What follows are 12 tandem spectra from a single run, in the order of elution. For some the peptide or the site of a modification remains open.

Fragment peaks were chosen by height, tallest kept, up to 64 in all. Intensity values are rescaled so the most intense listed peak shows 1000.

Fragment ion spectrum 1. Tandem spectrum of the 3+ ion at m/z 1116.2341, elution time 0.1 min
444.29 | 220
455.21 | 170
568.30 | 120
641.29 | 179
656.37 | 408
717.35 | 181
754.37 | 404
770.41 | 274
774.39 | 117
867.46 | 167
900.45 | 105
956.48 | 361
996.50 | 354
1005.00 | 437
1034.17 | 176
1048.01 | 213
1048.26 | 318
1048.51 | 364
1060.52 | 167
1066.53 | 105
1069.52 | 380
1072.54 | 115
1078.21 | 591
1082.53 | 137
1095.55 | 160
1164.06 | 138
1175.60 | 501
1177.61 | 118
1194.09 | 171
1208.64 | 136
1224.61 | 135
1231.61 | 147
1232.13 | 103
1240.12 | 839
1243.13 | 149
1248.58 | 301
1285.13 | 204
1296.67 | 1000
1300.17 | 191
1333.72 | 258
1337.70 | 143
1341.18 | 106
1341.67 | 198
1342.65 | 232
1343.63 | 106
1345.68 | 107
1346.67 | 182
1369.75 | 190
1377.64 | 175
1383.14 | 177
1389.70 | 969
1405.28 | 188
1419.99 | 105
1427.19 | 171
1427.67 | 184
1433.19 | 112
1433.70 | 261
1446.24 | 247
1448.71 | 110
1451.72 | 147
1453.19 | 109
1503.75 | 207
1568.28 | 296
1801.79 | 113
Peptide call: IPEDLWLEIVQ[Deamidated]GYEILGKEYGENPDVAVR with an M+1 precursor - 0.90
Assignments:
  444.29 y4
  656.37 y6
  770.41 y7
  956.48 y9
  1248.58 y11
  1433.70 y13
  717.35 y13^2
  1005.00 y18^2
  1069.52 y19^2
  1175.60 y21^2
  1240.12 y22^2
  1296.67 y23^2
  1389.70 y24^2
  1446.24 y25^2
  1503.75 y26^2
  1568.28 y27^2
  1078.21 y28^3
  455.21 b4
  568.30 b5
  754.37 b6
  867.46 b7
  996.50 b8
  1208.64 b10
  1337.70 b11
  1451.72 b25^2
  1060.52 y19-18^2
  1231.61 y22-17^2
  641.29 int. PEDLW

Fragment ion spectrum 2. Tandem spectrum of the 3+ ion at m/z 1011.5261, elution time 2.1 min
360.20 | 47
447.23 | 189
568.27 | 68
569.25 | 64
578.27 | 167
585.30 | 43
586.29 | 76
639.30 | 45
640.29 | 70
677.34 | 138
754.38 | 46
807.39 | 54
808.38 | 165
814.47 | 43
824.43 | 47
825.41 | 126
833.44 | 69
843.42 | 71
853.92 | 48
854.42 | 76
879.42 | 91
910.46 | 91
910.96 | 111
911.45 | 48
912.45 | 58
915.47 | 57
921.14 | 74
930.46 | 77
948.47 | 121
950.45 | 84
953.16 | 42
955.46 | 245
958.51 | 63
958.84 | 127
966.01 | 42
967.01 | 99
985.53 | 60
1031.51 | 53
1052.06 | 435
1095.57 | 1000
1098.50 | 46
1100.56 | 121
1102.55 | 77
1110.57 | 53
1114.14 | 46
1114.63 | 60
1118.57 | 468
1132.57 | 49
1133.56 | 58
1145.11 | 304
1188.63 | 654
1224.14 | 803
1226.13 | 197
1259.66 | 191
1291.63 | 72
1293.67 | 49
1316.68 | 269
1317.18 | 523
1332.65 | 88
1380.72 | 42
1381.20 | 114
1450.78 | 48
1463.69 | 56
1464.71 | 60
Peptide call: SALQ[Deamidated]NAASVSGLLLTTEVMICDIPEKEAK - 0.70; alternatively SALQN[Deamidated]AASVSGLLLTTEVMICDIPEKEAK - 0.15
Assignments (best match):
  814.47 y7
  853.92 y15^2
  910.46 y16^2
  967.01 y17^2
  1052.06 y19^2
  1095.57 y20^2
  1145.11 y21^2
  1188.63 y22^2
  1224.14 y23^2
  1259.66 y24^2
  1316.68 y25^2
  1381.20 y26^2
  921.14 y26^3
  958.84 y27^3
  586.29 b6
  843.42 b9
  930.46 b10
  1100.56 b12
  568.27 b6-18
  569.25 b6-17
  640.29 b7-17
  825.41 b9-18
  912.45 b10-18
  854.42 y15^2 iso1
  910.96 y16^2 iso1
  1317.18 y25^2 iso1

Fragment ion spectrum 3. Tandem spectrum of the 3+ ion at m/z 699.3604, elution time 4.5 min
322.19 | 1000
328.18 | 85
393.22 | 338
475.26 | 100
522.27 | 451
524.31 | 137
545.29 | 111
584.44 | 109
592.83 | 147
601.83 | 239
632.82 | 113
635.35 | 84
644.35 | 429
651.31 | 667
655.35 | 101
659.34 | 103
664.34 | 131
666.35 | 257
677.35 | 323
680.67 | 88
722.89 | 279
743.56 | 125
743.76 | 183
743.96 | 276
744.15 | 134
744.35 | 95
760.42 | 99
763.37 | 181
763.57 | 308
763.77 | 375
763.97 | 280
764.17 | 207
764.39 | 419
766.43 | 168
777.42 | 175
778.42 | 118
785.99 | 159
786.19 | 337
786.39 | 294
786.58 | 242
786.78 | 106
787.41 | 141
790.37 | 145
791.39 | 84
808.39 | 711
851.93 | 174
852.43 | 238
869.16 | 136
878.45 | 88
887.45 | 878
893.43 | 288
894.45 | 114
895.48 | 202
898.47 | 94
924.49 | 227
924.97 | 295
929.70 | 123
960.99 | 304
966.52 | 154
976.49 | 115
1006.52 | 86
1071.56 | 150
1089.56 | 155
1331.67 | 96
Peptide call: FVSETLMPALLELEEAFR with an M+1 precursor - 0.90
Assignments:
  322.19 y2
  393.22 y3
  522.27 y4
  651.31 y5
  764.39 y6
  893.43 y7
  1006.52 y8
  644.35 y11^2
  924.97 y16^2
  677.35 b6
  808.39 b7
  976.49 b9
  1089.56 b10
  635.35 y11-18^2
  659.34 b6-18
  790.37 b7-18
  1071.56 b10-18
  524.31 int. PALLE

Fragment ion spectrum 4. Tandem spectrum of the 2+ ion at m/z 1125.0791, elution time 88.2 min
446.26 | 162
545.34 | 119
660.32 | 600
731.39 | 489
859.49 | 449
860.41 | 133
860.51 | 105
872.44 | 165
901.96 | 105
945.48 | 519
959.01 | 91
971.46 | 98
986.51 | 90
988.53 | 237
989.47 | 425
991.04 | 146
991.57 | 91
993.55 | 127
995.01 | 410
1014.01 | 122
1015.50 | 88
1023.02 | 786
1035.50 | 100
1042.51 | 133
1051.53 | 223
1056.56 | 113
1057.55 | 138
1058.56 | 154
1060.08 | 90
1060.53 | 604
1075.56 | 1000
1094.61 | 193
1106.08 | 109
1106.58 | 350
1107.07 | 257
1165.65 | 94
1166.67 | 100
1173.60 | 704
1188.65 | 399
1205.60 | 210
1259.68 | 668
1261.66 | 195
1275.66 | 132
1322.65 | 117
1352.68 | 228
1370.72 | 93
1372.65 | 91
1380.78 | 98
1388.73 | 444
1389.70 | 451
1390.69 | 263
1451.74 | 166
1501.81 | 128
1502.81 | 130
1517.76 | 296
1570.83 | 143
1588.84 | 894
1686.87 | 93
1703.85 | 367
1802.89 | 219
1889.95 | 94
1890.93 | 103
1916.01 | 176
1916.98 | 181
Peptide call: MKVWDSLEALSEKGEVLEGK with an M+1 precursor - 0.99
Assignments:
  446.26 y4
  731.39 y7
  859.49 y8
  988.53 y9
  1075.56 y10
  1188.65 y11
  1259.68 y12
  1388.73 y13
  1501.81 y14
  1588.84 y15
  1889.95 y17
  945.48 y17^2
  995.01 y18^2
  660.32 b5
  989.47 b8
  1060.53 b9
  1173.60 b10
  1517.76 b13
  1703.85 b15
  1802.89 b16
  901.96 b16^2
  1916.01 b17
  1023.02 b18^2
  1051.53 b19^2
  1057.55 y10-18
  1370.72 y13-18
  1570.83 y15-18
  986.51 y18-17^2
  971.46 b8-18
  1042.51 b9-18
  1372.65 b12-17
  1014.01 b18-18^2
  1058.56 y10-18 iso1
  1502.81 y14 iso1

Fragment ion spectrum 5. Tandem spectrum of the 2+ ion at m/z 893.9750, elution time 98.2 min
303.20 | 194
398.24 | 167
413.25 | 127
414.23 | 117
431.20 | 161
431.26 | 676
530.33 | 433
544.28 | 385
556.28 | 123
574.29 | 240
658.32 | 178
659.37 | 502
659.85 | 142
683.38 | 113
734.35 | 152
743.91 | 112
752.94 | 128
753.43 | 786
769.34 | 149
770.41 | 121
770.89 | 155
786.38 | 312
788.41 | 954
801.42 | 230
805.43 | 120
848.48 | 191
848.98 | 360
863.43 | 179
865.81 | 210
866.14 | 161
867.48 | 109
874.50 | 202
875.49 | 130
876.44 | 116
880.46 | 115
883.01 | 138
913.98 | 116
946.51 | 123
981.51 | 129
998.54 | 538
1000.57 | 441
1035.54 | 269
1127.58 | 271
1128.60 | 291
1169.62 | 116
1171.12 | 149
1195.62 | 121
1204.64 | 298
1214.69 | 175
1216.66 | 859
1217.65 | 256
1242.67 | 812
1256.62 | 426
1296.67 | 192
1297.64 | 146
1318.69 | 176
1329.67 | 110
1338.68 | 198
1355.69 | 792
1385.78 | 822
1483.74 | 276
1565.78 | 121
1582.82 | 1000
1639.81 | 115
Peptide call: AIDMINQIVEEVQVGK with an M+1 precursor - 0.99
Assignments:
  303.20 y3
  431.26 y4
  530.33 y5
  659.37 y6
  788.41 y7
  1000.57 y9
  1242.67 y11
  801.42 y14^2
  431.20 b4
  544.28 b5
  658.32 b6
  786.38 b7
  998.54 b9
  1127.58 b10
  1256.62 b11
  1355.69 b12
  1483.74 b13
  1582.82 b14
  770.41 y7-18
  981.51 b9-17
  1565.78 b14-17

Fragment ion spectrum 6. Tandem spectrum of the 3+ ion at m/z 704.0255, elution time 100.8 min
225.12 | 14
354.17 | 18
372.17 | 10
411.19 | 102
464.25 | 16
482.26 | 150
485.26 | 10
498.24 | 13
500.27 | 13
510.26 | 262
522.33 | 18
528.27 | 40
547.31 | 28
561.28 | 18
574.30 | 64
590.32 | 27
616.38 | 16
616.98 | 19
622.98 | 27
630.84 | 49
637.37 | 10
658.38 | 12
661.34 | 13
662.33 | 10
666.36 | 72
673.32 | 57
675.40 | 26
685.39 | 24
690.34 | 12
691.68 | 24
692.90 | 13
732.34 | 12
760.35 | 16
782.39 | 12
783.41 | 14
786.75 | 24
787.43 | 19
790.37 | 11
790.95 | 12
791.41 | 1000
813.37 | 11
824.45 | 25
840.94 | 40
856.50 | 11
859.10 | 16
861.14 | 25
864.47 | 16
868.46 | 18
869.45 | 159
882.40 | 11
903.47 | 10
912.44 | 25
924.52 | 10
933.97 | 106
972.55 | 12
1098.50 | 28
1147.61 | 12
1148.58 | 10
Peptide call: ELEGVYSALPFLQ[Deamidated]SVYHR with an M+1 precursor - 0.80; alternatively anything else - 0.20
Assignments:
  661.34 y5
  903.47 y7
  630.84 y10^2
  666.36 y11^2
  791.41 y13^2
  840.94 y14^2
  869.45 y15^2
  933.97 y16^2
  622.98 y16^3
  372.17 b3
  528.27 b5
  782.39 y13-18^2
  225.12 b2-18
  354.17 b3-18
  411.19 b4-18
  510.26 b5-18
  673.32 b6-18
  760.35 b7-18
  500.27 a5

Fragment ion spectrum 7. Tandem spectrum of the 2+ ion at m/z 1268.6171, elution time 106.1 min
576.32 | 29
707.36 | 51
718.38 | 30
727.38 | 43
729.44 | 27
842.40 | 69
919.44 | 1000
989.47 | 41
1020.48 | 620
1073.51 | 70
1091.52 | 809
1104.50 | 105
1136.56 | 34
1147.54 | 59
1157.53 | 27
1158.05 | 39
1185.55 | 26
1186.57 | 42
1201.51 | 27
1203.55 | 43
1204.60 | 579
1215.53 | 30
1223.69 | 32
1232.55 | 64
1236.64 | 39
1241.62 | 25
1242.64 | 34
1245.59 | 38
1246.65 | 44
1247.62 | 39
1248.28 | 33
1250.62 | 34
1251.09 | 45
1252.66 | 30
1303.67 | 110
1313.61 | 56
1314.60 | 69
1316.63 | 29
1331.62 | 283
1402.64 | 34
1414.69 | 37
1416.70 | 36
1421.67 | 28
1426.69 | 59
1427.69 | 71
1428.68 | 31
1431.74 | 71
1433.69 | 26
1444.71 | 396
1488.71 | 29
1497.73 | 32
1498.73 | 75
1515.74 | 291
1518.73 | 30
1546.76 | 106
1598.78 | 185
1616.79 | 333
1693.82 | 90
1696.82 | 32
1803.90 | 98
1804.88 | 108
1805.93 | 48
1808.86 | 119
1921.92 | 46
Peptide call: IQEGWLDFDQVIATPDMMAAVGK with an M+1 precursor - 0.99
Assignments:
  576.32 y6
  707.36 y7
  919.44 y9
  1020.48 y10
  1091.52 y11
  1204.60 y12
  1303.67 y13
  1431.74 y14
  1546.76 y15
  1693.82 y16
  1808.86 y17
  1921.92 y18
  1147.54 y21^2
  727.38 b6
  842.40 b7
  989.47 b8
  1104.50 b9
  1232.55 b10
  1331.62 b11
  1444.71 b12
  1515.74 b13
  1616.79 b14
  1073.51 y11-18
  1414.69 y14-17
  1215.53 b10-17
  1313.61 b11-18
  1314.60 b11-17
  1426.69 b12-18
  1427.69 b12-17
  1497.73 b13-18
  1498.73 b13-17
  1598.78 b14-18
  1696.82 b15-17

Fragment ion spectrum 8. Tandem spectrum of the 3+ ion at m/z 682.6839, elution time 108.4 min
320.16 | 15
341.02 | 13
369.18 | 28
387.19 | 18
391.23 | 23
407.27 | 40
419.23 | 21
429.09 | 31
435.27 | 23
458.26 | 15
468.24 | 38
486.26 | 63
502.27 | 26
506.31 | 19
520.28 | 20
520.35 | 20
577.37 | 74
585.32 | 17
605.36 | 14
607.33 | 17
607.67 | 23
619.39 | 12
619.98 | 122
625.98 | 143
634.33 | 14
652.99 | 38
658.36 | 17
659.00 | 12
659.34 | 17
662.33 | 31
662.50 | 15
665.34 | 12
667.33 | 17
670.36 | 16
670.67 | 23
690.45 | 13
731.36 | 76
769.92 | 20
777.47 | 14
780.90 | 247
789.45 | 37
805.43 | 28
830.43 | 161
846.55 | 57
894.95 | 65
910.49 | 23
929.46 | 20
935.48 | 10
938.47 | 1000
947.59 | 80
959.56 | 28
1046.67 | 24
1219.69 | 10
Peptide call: AVSEVVDQ[Deamidated]VFSTITDHVAK - 0.80; alternatively anything else - 0.20
Assignments:
  731.36 y13^2
  780.90 y14^2
  830.43 y15^2
  894.95 y16^2
  938.47 y17^2
  625.98 y17^3
  659.00 y18^3
  387.19 b4
  486.26 b5
  585.32 b6
  665.34 y12-17^2
  929.46 y17-18^2
  369.18 b4-18
  468.24 b5-18
  458.26 a5

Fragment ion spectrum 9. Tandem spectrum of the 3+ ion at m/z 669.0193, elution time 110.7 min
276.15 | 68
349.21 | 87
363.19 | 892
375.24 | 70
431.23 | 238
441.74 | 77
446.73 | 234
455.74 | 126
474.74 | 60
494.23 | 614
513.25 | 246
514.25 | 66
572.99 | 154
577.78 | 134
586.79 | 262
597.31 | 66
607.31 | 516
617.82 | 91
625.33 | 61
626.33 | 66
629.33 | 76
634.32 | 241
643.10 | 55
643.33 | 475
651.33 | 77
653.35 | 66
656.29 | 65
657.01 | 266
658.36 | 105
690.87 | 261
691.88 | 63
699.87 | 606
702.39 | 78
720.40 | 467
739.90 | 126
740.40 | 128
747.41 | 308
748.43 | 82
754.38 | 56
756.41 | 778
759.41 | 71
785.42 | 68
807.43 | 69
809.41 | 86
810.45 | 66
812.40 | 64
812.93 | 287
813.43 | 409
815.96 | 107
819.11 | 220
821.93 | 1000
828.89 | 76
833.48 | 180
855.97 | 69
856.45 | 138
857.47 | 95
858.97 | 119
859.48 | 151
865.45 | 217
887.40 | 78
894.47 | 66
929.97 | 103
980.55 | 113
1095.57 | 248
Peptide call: N[Deamidated]GRGPLGTGVDFILLMSEK - 0.95
Assignments:
  276.15 y2
  363.19 y3
  494.23 y4
  607.31 y5
  720.40 y6
  833.48 y7
  980.55 y8
  1095.57 y9
  626.33 y11^2
  754.38 b8
  455.74 b10^2
  513.25 b11^2
  586.79 b12^2
  643.33 b13^2
  699.87 b14^2
  756.41 b15^2
  821.93 b16^2
  865.45 b17^2
  929.97 b18^2
  702.39 y6-18
  617.82 y11-17^2
  446.73 b10-18^2
  577.78 b12-18^2
  634.32 b13-18^2
  690.87 b14-18^2
  747.41 b15-18^2
  812.93 b16-18^2
  813.43 b16-17^2
  856.45 b17-18^2

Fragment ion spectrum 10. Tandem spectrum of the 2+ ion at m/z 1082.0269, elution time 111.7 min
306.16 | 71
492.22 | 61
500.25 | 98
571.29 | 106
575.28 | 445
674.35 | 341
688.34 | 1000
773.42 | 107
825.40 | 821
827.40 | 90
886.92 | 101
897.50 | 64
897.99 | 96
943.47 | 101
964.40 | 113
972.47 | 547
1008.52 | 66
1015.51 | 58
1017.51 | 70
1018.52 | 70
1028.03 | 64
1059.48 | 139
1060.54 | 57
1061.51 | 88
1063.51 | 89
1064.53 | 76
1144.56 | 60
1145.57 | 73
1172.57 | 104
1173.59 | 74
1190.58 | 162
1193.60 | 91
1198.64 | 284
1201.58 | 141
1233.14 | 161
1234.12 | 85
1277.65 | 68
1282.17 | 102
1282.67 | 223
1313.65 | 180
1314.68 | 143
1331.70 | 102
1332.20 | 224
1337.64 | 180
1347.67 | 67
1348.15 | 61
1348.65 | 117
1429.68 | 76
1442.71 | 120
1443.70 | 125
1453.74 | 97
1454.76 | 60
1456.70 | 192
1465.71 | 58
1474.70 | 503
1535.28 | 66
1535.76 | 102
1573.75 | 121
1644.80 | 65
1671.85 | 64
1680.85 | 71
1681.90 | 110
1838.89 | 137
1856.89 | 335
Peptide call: EFLGAAMEDLLFHPVADMR with an M+1 precursor - 0.99
Assignments:
  306.16 y2
  492.22 y4
  688.34 y6
  825.40 y7
  972.47 y8
  1198.64 y10
  1313.65 y11
  1442.71 y12
  1573.75 y13
  1644.80 y14
  886.92 y16^2
  943.47 y17^2
  964.40 b9
  1190.58 b11
  1337.64 b12
  1474.70 b13
  1856.89 b17
  500.25 b5-18
  571.29 b6-18
  1059.48 b10-18
  1172.57 b11-18
  1456.70 b13-18
  1838.89 b17-18

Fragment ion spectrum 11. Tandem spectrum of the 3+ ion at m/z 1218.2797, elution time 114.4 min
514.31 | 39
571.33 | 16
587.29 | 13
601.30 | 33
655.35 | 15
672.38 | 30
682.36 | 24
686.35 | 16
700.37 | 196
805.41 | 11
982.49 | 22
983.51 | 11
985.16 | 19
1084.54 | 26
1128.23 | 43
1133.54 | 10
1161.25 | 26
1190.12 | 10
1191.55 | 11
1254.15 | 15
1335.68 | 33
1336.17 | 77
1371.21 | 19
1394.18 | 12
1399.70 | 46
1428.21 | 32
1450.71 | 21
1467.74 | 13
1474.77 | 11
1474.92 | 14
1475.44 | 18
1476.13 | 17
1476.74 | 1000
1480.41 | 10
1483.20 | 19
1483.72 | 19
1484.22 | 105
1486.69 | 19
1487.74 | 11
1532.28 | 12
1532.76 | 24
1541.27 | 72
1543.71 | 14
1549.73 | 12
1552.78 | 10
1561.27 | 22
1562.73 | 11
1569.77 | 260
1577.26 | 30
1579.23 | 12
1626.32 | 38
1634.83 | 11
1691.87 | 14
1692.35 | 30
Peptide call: AVVMLGEPGGAYEEQVADLITSGGFDKPVAAFISGR with an M+1 precursor - 0.90
Assignments:
  805.41 y16^2
  1254.15 y24^2
  1335.68 y25^2
  1371.21 y26^2
  1399.70 y27^2
  1428.21 y28^2
  1476.74 y29^2
  1541.27 y30^2
  1569.77 y31^2
  1626.32 y32^2
  1128.23 y33^3
  1161.25 y34^3
  514.31 b5
  571.33 b6
  700.37 b7
  982.49 b11
  1467.74 y29-18^2
  1532.76 y30-17^2
  1561.27 y31-17^2
  682.36 b7-18
  672.38 a7
  1336.17 y25^2 iso1

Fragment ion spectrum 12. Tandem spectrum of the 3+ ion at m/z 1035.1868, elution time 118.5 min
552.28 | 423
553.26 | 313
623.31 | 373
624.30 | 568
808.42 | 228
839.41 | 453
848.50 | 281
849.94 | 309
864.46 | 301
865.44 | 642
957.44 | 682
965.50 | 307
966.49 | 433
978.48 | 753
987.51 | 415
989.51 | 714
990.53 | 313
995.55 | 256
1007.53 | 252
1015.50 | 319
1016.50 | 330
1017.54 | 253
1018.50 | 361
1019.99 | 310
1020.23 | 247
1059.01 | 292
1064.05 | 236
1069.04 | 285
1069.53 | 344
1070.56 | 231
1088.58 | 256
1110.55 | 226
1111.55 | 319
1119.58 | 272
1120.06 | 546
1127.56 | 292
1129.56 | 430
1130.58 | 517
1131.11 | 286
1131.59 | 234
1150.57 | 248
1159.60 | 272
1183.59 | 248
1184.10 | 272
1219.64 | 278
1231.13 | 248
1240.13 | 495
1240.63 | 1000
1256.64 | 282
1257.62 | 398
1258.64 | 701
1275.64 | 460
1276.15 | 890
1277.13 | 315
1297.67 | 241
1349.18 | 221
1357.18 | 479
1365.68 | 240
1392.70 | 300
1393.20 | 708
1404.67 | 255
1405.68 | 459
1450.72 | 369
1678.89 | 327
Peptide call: ALGMPVSGKTDGDVSVALFQYTGAIAYAN[Deamidated]GK with an M+1 precursor - 0.85; alternatively anything else - 0.15
Assignments:
  553.26 y5
  624.30 y6
  808.42 y8
  865.44 y9
  966.49 y10
  1129.56 y11
  1257.62 y12
  1404.67 y13
  1365.68 y27^2
  849.94 b18^2
  987.51 b20^2
  1069.04 b21^2
  1119.58 b22^2
  1183.59 b24^2
  1240.13 b25^2
  1275.64 b26^2
  1357.18 b27^2
  1392.70 b28^2
  1111.55 y11-18
  1258.64 y25-18^2
  1450.72 y29-18^2
  978.48 b20-18^2
  1110.55 b22-18^2
  1231.13 b25-18^2
  552.28 int. LFQY
  1240.63 b25^2 iso1
  1276.15 b26^2 iso1
  1393.20 b28^2 iso1
  1405.68 y13 iso1

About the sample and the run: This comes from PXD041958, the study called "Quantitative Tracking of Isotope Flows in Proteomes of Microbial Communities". The study develops a proteomic stable isotope probing method that identifies and quantifies 15N incorporation into thousands of proteins from microbial community samples. It was validated with acid mine drainage biofilm standards of known 15N enrichment and then used to follow 15N flow from established into regrowing biofilms over time. These runs are repeat injections of one dynamic SIP sample at the first time point. Experimental condition: organism: acid mine drainage microbial community; material: biofilm; time: time point 0; setting: laboratory bioreactor, 40 °C, aerobic. Protease used: trypsin. MS instrument: LTQ Orbitrap Velos | fragmentation: CID.